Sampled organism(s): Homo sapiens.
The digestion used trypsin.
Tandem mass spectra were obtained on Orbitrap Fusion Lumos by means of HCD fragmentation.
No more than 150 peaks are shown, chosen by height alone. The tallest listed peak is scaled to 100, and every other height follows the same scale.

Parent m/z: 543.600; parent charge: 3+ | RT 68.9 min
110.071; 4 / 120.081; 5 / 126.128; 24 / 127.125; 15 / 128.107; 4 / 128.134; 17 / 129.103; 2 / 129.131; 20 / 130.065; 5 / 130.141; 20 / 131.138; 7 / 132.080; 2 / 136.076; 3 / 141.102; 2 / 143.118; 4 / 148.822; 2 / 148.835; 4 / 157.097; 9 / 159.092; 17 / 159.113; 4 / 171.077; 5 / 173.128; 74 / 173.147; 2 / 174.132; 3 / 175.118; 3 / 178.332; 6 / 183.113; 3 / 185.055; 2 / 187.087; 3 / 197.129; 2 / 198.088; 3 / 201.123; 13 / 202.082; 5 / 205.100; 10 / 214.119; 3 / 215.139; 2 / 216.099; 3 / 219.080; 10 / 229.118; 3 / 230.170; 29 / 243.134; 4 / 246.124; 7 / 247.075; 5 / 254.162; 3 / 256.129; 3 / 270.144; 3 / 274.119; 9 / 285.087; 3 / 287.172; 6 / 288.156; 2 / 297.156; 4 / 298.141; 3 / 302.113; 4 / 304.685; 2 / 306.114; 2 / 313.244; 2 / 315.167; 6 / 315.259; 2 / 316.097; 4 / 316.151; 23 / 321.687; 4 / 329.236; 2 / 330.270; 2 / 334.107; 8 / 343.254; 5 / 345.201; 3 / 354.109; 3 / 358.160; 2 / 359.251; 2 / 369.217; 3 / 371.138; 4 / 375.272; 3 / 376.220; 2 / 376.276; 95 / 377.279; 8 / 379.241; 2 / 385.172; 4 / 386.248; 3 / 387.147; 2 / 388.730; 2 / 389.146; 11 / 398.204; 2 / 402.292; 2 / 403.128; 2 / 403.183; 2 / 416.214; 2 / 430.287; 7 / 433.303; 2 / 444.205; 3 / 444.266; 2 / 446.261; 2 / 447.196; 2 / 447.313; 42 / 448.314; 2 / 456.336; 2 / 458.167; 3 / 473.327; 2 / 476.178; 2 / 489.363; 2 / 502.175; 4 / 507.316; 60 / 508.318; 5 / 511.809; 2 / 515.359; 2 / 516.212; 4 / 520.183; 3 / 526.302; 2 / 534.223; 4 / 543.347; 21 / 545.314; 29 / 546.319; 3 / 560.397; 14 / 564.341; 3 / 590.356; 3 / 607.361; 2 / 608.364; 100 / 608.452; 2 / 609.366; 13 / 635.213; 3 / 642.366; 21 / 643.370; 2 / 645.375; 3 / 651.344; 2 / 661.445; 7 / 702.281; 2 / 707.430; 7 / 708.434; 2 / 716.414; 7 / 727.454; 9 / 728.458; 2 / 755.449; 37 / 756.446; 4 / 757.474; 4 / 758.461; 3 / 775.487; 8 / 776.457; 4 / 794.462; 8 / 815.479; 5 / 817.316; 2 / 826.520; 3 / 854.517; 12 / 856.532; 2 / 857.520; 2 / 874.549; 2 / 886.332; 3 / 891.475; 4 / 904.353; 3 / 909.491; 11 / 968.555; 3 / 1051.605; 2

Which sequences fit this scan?
SIDMSWDSVTMK(tmt) [very strong, 98%]

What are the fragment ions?
126.128: reporter ion
127.125: reporter ion
128.134: reporter ion
129.131: reporter ion
130.141: reporter ion
131.138: reporter ion
159.092: imm W
173.128: a2
174.132: a2 isotope
183.113: b2-H2O
201.123: b2
219.080: internal MS
229.118: internal ID
230.170: tag ion
246.124: internal SW-CO
247.075: internal DM
254.162: y2²⁺
274.119: internal SW
288.156: a3
298.141: b3-H2O
302.113: internal WD
304.685: y3²⁺
316.097: internal DMS-H2O
316.151: b3
334.107: internal DMS
359.251: y1-NH3
371.138: internal SWD-H2O
376.276: y1
377.279: y1 isotope
388.730: y5-H2O²⁺
389.146: internal SWD
403.183: internal DSVT
476.178: internal SWDS
507.316: y2
508.318: y2 isotope
516.212: b5-H2O
520.183: internal DMSW
534.223: b5
590.356: y3-H2O
608.364: y3
609.366: y3 isotope
707.430: y4
708.434: y4 isotope
776.457: y5-H2O
794.462: y5
817.316: b7-H2O
891.475: y6-H2O
904.353: b8-H2O
909.491: y6

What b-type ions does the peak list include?
b2, b3 and b5.

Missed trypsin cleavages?
Count: 0.

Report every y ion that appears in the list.
y1, y2, y3, y4, y5 and y6.

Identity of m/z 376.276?
Assignment for m/z 376.276: y1, i.e. the last residue (K), charge 1+.